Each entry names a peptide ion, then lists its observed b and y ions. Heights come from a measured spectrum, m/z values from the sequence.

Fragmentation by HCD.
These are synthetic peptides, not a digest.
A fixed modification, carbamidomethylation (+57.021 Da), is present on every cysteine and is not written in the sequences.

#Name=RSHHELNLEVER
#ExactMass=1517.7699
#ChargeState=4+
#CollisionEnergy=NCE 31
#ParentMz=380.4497
# peak_mz I annotation
175.119 317 y1
202.119 18 y3^2
244.140 23 b2
259.633 205 b4^2
292.147 24 b7^3
304.162 230 y2
323.182 5 y5^2
324.154 679 b5^2
380.200 78 y9^3
380.203 78 y6^2
380.696 375 b6^2
381.199 540 b3
403.230 666 y3
437.718 1000 b7^2
494.260 122 b8^2
518.258 156 b4
532.273 183 y4
558.781 10 b9^2
645.357 11 y5
647.301 70 b5
760.385 24 b6
874.428 40 b7

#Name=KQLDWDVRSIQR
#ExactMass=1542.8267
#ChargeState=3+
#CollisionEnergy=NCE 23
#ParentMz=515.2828
# peak_mz I annotation
175.119 8 y1
257.161 8 b2
303.178 1 y2
330.201 3 y5^2
370.245 7 b3
379.735 1000 y6^2
393.693 1 b6^2
437.249 4 y7^2
443.227 1 b7^2
485.272 31 b4
503.294 3 y4
521.277 2 b8^2
530.288 86 y8^2
587.802 22 y9^2
621.336 2 b10^2
644.344 88 y10^2
671.351 1 b5
685.365 7 b11^2
708.373 173 y11^2
786.378 137 b6

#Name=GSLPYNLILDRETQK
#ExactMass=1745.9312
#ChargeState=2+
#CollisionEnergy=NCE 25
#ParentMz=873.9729
# peak_mz I annotation
147.113 32 y1
258.145 27 b3
275.171 34 y2
355.198 13 b4
376.219 37 y3
505.262 13 y4
615.346 18 y10^2
632.304 11 b6
661.363 123 y5
736.891 67 b13^2
745.404 1000 y12^2
776.390 64 y6
800.920 25 b14^2
801.946 128 y13^2
845.462 19 y14^2
858.472 28 b8
889.474 129 y7
971.556 12 b9
1002.558 143 y8
1086.583 28 b10
1115.642 69 y9
1229.685 63 y10
1242.684 9 b11
1371.727 30 b12
1392.748 37 y11
1472.774 53 b13
1489.801 112 y12
1600.833 30 b14

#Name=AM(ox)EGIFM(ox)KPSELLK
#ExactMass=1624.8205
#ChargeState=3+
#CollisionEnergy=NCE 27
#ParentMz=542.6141
# peak_mz I annotation
147.113 75 y1
219.080 221 b2
260.197 29 y2
343.708 26 y6^2
348.122 56 b3
373.281 25 y3
405.144 17 b4
407.755 21 y7^2
481.273 40 y8^2
502.324 6 y4
518.228 30 b5
554.807 190 y9^2
589.356 13 y5
611.349 44 y10^2
627.281 8 b11^2
639.860 362 y11^2
665.296 22 b6
683.823 15 b12^2
686.408 219 y6
704.381 1000 y12^2
777.899 108 y13^2
812.332 11 b7
814.503 49 y7
961.539 14 y8
1108.607 17 y9

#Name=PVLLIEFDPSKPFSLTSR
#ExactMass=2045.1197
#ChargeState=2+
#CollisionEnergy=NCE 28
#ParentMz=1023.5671
# peak_mz I annotation
175.119 55 y1
197.128 131 b2
262.151 29 y2
310.213 418 b3
423.297 535 b4
536.381 278 b5
665.423 245 b6
691.359 38 y12^2
755.880 52 y13^2
807.436 346 y7
868.965 132 y15^2
925.507 320 y16^2
927.519 579 b8
1119.616 1000 y10
1234.643 255 y11
1381.711 251 y12
1510.754 259 y13
1623.838 55 y14